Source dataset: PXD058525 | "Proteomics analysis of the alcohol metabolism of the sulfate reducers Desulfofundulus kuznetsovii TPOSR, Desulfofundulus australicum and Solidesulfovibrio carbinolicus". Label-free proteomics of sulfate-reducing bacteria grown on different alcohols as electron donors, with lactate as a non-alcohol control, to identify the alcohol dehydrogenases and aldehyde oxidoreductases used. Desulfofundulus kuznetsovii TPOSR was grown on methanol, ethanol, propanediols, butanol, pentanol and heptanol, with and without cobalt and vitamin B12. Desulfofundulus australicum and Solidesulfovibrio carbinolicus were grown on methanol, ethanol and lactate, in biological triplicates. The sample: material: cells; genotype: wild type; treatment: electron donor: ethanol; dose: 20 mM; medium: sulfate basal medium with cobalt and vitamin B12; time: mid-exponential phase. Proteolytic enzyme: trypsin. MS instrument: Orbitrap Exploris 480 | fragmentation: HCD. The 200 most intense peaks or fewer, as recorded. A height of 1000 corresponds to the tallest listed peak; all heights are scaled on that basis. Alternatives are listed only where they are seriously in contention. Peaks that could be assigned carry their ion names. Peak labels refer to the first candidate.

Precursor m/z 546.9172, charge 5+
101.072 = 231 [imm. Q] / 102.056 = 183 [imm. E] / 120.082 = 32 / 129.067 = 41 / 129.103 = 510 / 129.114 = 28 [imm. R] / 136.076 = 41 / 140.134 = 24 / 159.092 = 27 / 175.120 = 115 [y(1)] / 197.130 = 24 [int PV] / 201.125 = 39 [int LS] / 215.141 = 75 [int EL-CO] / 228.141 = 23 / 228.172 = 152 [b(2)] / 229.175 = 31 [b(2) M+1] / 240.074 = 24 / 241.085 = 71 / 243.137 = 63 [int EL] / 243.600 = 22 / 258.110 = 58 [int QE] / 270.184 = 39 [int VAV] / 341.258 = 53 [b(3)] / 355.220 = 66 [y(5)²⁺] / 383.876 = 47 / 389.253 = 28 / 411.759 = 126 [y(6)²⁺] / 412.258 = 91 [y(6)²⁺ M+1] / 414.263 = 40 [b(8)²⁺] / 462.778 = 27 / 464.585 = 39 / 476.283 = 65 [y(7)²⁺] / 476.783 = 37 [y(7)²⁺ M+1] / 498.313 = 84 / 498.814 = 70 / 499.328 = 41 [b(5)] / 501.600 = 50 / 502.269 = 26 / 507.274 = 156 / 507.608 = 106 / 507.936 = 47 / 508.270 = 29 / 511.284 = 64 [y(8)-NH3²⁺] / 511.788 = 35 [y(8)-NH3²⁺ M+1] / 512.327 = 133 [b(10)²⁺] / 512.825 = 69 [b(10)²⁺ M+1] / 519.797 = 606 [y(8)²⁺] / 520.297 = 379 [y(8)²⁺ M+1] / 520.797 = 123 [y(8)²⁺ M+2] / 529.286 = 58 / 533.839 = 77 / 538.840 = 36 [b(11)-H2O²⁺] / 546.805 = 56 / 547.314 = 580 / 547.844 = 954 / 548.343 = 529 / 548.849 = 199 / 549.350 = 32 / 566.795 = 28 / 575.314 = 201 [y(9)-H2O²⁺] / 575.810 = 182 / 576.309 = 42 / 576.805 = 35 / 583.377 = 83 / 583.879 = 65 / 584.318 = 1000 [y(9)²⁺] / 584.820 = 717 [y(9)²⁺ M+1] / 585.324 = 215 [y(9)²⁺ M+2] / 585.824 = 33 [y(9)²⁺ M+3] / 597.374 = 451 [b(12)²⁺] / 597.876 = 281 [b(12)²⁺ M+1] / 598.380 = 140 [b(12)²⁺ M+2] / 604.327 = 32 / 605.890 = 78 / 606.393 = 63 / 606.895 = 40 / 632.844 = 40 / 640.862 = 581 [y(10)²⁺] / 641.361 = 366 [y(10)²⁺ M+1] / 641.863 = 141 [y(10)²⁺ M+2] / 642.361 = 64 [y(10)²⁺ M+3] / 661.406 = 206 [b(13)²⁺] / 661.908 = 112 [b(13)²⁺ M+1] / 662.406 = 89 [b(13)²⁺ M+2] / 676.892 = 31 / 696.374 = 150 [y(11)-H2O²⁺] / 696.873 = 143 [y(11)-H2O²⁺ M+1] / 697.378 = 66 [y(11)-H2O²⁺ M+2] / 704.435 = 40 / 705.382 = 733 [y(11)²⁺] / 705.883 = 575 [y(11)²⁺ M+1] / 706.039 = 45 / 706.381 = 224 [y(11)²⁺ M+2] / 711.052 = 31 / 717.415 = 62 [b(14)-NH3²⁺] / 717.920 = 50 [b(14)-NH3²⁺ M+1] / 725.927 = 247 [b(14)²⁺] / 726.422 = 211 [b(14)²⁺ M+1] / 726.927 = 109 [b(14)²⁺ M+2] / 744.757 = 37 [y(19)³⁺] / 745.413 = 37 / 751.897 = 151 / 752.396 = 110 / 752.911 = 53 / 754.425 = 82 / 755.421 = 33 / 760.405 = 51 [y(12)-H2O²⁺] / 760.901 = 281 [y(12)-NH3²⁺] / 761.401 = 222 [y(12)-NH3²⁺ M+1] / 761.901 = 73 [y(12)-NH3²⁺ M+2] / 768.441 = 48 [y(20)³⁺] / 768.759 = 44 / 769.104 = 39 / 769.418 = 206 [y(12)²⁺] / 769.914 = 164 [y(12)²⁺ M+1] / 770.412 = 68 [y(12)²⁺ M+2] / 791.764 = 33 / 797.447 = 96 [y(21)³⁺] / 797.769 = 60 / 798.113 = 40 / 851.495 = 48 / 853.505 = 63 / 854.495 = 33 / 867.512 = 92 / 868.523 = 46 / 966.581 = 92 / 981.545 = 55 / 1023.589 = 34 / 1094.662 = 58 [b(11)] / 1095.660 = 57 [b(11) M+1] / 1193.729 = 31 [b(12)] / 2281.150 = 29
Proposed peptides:
#1 VKLSATARPVAVQELESELHQLRR: secure
Elemental formula: C118H204N38O36
Precursor mass error: +7.2 ppm
Backbone bonds with an ion: 16 of 23
Protein match: Clp protease ClpC (C3Y92_06035, A0A4P6HI48)
Position in protein: 507-530
Neutral mass: 2729.550 Da